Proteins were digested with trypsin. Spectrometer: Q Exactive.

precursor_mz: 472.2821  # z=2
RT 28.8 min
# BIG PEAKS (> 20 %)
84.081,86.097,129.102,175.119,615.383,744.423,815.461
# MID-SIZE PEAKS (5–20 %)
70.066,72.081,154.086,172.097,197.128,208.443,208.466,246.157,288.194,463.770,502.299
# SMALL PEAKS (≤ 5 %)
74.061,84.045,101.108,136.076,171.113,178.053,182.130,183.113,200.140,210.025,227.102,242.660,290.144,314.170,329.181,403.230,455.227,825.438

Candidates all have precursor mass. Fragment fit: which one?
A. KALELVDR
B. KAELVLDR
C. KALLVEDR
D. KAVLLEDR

Which one? B, KAELVLDR. Compare the matched b and y ions: 6 for A, 9 for B, 5 for C and 5 for D.

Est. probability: 99%
What each peak is: 84.081: imm. K-NH3 | 815.461: y(7)+ | 175.119: y(1)+ | 744.423: y(6)+ | 86.097: imm. L/I | 615.383: y(5)+ | 72.081: imm. V | 502.299: y(4)+ | 463.770: precursor-NH3++ | 183.113: b(2)-NH3+ | 403.230: y(3)+ | 200.140: b(2)+ | 182.130: b(2)-H2O+ | 329.181: b(3)+ | 290.144: y(2)+ | 314.170: internal-AEL | 101.108: a(1)+ | 84.045: imm. E-H2O